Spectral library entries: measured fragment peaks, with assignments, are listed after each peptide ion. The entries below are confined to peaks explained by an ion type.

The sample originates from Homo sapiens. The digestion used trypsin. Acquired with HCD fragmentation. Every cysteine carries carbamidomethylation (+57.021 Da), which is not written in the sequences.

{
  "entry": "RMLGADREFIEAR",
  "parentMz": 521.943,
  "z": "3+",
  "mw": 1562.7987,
  "mz_array": [112.088, 120.081, 157.109, 158.093, 175.120, 229.131, 246.157, 375.201, 392.204, 400.716, 452.238, 456.723, 458.256, 460.753, 465.236, 488.284, 501.298, 515.937, 516.268, 516.602, 529.295, 538.772, 582.298, 595.313, 627.298, 635.354, 638.839, 644.322, 651.326, 659.835, 695.351, 704.359, 764.398, 783.395, 912.443, 1059.508],
  "intensity_array": [86, 118, 84, 129, 281, 72, 999, 132, 34, 97, 63, 43, 71, 381, 111, 144, 43, 52, 434, 478, 66, 136, 84, 142, 97, 170, 178, 317, 109, 942, 118, 370, 154, 63, 96, 57],
  "assignment": ["Imm-R-NH3", "Imm-F", "y1-H2O", "y1-NH3", "y1", "y2-NH3", "y2", "y3", "b7-NH3++", "b7++", "y7-NH3++", "b8-NH3++", "b4", "y7++", "b8++", "y4", "a5", "parent-H2O+++", "parent-NH3+++", "parent-NH3+++ 13C", "b5", "b9++", "y10++", "b10++", "b6-NH3", "y5", "y11++", "b6", "b11-NH3++", "b11++", "b12++", "y12++", "y6", "b7-NH3", "b8-NH3", "b9-NH3"]
}
Confidence: very high, 99%